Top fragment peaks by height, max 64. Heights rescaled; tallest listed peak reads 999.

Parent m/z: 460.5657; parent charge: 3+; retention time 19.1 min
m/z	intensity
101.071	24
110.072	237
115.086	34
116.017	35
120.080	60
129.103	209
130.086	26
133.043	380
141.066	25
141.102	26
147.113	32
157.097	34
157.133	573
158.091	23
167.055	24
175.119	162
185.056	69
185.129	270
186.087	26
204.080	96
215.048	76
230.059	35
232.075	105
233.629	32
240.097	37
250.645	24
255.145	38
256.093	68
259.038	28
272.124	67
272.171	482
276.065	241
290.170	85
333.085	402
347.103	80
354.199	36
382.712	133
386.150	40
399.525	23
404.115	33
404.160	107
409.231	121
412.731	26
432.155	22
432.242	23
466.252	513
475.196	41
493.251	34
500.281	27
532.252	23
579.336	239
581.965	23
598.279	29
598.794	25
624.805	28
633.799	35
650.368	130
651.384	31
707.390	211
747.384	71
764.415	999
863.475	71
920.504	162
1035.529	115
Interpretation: IAC[Carbamidomethyl]DGVGGALGHPR
Chance of being right: 99%
Lower-ranked matches: none found
Chemical formula: C57H94N20O18S | Calculated monoisotopic mass: 1378.6776 Da | Explained intensity: 86% | Cleavages seen: 13 of 13 | Order taken from the database: none
Interpreted peaks: y8 764.415; a2 157.133; y4 466.252; y2 272.171; int. C[Carbamidomethyl]DG 333.085; immonium C(cam) 133.043; b2 185.129; int. C[Carbamidomethyl]D 276.065; y5 579.336; immonium H 110.072; y7 707.390; int. GV-CO 129.103; y1 175.119; y10 920.504; y8^2 382.712; y6 650.368; y3 409.231; y11 1035.529; int. AC[Carbamidomethyl] 232.075; int. AC[Carbamidomethyl]-CO 204.080; y5^2 290.170; int. AC[Carbamidomethyl]D 347.103; y8-NH3 747.384; y9 863.475; int. DGV 272.124; y2-NH3 255.145; y7^2 354.199; y13^2 633.799; int. GV 157.097; y4^2 233.629; y12^2 598.279; y13-H2O^2 624.805; int. GGA 186.087; y9^2 432.242; y1-NH3 158.091; int. C[Carbamidomethyl]DGV 432.155

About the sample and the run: This one is from Caulobacter vibrioides. enzyme=trypsin. Run on Q Exactive Plus, fragmented with HCD.